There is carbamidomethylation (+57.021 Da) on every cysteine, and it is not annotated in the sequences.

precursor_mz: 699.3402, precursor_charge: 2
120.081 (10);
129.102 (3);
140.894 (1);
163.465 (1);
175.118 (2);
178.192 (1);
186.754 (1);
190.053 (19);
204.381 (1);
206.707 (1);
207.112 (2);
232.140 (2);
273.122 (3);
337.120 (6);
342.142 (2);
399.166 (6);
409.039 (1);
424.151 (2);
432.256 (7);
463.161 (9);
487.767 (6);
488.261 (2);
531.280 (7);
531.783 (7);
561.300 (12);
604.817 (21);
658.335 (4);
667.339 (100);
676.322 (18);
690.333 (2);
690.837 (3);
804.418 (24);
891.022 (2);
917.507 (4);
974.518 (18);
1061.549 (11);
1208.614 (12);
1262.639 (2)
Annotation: 175.118 y1 +R | 232.140 y2 +G | 432.256 y4 +TV | 561.300 y5 +E | 676.322 y6 +D | 804.418 y7 +K | 917.507 y8 +L | 974.518 y9 +G | 487.767 y9^2+ | 1061.549 y10 +S | 531.280 y10^2+ | 1208.614 y11 +F | 604.817 y11^2+ | 190.053 b1 +[Acetyl]-M[Oxidation] | 337.120 b2 +F | 424.151 b3 +S | 273.122 b2-64 | 463.161 b4-18 | 667.339 parent-64^2+ | 690.333 parent-18^2+ | 690.837 parent-17^2+ | 120.081 imm F | 531.783 y10^2+ M+1
Match: [Acetyl]-M[Oxidation]FSGLKDETVGR
Posterior probability: 99%
Modified residues: acetylation on the N-terminus and oxidation on M1; Molecular formula: C59H96N16O21S; Monoisotopic mass: 1396.6657 Da; Mass error: +0.1 ppm

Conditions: Sampled organism(s): Homo sapiens. The technique used to fragment the peptides was HCD.